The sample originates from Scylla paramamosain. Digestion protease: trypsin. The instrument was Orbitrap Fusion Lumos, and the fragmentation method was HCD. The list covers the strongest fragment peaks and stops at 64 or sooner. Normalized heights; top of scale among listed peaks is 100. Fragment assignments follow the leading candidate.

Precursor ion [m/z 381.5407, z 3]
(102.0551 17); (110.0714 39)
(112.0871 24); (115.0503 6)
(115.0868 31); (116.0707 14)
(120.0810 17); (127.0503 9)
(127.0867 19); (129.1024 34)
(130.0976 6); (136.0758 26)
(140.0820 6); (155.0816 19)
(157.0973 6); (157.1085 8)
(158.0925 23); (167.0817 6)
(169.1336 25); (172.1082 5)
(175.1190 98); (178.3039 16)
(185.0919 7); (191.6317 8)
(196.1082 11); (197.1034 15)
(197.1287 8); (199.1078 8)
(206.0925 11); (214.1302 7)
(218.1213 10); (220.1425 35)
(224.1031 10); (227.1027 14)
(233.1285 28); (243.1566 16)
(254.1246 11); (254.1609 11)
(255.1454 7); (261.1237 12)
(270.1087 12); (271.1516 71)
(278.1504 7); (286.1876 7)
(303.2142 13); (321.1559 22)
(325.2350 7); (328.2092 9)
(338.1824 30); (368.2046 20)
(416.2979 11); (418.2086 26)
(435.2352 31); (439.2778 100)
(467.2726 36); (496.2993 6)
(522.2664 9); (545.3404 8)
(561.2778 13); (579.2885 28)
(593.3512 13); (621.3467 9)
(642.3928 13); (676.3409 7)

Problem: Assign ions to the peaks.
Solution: y1 +R at 175.1190, y2 +Y at 338.1824, y3 +P at 435.2352, y3(2+) at 218.1213, y4 +S at 522.2664, y5 +G at 579.2885, y6 +P at 676.3409, b2 +GG at 115.0503, b3 +R at 271.1516, b4 +P at 368.2046, b5 +V at 467.2726, b7 +PG at 621.3467, y1-18 at 157.1085, y1-17 at 158.0925, y2-17 at 321.1559, y3-17 at 418.2086, y5-18 at 561.2778, b3-17 at 254.1246, a3 at 243.1566, a5 at 439.2778, a7 at 593.3512, int. PG-28 at 127.0867, int. PG at 155.0816, int. SP-28 at 157.0973, int. SP-18 at 167.0817, int. PV-28 at 169.1336, int. SP at 185.0919, int. PV at 197.1287, int. GR at 214.1302, int. PY-28 at 233.1285, int. RP at 254.1609, int. PY at 261.1237, imm R-17 at 112.0871, imm Y at 136.0758

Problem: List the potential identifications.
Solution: GGRPVPGSPYR [99%]

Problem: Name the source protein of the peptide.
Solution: Filamin-A (O3P69_013002, A0AAW0TTV3), residues 168 to 178.

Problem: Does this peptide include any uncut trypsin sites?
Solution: The peptide contains none.

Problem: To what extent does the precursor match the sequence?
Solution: With a calculated m/z of 381.5404, the error comes to +0.9 ppm.

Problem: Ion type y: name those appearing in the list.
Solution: y1, y2, y3, y4, y5 and y6.